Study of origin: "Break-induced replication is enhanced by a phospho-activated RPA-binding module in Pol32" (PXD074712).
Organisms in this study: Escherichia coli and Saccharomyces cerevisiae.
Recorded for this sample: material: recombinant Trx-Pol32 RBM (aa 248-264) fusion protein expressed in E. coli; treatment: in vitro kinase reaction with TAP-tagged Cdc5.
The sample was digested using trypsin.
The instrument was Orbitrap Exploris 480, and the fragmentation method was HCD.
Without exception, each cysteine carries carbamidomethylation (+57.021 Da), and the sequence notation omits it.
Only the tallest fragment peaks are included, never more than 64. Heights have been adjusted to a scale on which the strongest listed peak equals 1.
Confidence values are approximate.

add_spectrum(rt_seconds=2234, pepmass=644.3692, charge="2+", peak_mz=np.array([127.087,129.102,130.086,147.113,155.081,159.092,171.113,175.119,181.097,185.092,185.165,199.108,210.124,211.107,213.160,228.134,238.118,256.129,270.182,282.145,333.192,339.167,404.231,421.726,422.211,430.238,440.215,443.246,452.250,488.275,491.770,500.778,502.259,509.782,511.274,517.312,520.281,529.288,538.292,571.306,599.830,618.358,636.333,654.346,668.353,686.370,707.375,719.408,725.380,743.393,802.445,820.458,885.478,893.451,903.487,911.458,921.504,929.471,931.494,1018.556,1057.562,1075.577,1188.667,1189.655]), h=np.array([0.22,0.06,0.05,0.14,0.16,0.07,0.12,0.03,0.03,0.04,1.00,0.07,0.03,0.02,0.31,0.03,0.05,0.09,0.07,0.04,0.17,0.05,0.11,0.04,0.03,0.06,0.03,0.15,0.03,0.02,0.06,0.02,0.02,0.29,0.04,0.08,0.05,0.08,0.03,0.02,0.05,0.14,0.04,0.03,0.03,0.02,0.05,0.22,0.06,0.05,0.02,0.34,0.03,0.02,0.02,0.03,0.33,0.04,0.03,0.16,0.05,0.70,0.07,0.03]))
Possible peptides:
#1 VLGPTTTTLAWK (secure, 99%)
Modified residues: none
Molecular formula: C60H98N14O17
Calculated mass: 1286.7234 Da
Precursor mass error: +0.3 ppm
Intensity explained: 81%
Organism: Escherichia coli
Explained peaks: a2 = 185.165, y10 = 1075.577, y7 = 820.458, y8 = 921.504, b2 = 213.160, y9²⁺ = 509.782, y6 = 719.408, int(GP-CO) = 127.087, y2 = 333.192, int(GP) = 155.081, y9 = 1018.556, y5 = 618.358, y1 = 147.113, int(LG) = 171.113, y3 = 404.231, int(GPT) = 256.129, y4 = 517.312, y10-H2O²⁺ = 529.288, int(PT) = 199.108, b3 = 270.182, W immonium = 159.092, y11 = 1188.667, y1-H2O = 129.102, y1-NH3 = 130.086, y10-H2O = 1057.562, int(GPT-H2O) = 238.118, int(PT-H2O) = 181.097, y8-H2O²⁺ = 452.250, y10²⁺ = 538.292, y9-H2O²⁺ = 500.778, y7-H2O = 802.445, y8-H2O = 903.487